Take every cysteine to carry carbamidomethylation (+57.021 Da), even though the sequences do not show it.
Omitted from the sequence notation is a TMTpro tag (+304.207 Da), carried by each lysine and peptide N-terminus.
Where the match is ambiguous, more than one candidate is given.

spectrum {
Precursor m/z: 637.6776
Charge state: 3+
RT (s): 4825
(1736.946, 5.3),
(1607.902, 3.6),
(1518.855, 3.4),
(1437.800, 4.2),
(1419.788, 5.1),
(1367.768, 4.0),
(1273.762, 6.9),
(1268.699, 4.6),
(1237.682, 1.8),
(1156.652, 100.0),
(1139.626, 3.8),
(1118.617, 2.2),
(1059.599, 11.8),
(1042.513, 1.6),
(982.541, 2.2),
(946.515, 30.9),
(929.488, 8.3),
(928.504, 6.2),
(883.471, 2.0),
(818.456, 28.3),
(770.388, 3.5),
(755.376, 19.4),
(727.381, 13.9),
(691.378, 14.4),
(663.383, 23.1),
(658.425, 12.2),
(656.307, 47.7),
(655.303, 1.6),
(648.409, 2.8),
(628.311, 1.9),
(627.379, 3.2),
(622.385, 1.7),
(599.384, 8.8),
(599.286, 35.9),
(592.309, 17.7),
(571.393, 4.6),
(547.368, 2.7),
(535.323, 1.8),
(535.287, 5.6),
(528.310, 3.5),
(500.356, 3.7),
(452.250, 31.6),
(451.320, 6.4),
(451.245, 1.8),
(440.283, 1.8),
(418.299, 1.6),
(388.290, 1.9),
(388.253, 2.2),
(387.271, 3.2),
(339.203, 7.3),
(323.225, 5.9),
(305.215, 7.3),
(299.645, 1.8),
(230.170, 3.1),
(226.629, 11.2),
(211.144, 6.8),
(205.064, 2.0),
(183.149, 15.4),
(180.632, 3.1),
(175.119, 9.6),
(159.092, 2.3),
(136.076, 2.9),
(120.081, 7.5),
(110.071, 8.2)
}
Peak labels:
y1 +R: 175.119
y3 +LV: 387.271
y4 +L: 500.356
y5 +A: 571.393
y6 +S: 658.425
y7 +C: 818.456
y8 +Q: 946.515
y9 +L: 1059.599
y10 +P: 1156.652
b1 +M(+15.99): 452.250
b2 +M(+15.99): 599.286
b3 +G: 656.307
b4 +V: 755.376
y8-H2O: 928.504
y8-NH3: 929.488
y10-NH3: 1139.626
b2-CH4SO: 535.287
b3-CH4SO: 592.309
b4-CH4SO: 691.378
a3: 628.311
a4: 727.381
internal-PL-CO: 183.149
internal-M(+15.99)G: 205.064
internal-PL: 211.144
internal-PLQ: 339.203
intact tag: 305.215
Top hit: M(+15.99)M(+15.99)GVPLQCSALLVR
Probability correct: 0.99
Mods: oxidation on M1 and oxidation on M2 | Molecular formula: C75[13C]7H144N20[15N]2O23S3 | Share of listed intensity explained: 74% | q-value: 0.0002 | Species: Rattus norvegicus | Neutral mass: 1910.011 Da

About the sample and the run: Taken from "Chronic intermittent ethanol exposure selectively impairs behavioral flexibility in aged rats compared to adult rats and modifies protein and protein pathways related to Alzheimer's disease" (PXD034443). Species sampled: Rattus norvegicus. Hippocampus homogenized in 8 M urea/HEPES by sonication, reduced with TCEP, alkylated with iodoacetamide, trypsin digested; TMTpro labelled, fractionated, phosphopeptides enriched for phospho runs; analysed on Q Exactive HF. The sample: material: hippocampus; time: young adult (8 weeks old at start); tmt mix: ethanol gavage and water gavage rats; fraction: 7. The digesting enzyme was trypsin. Run on Q Exactive HF.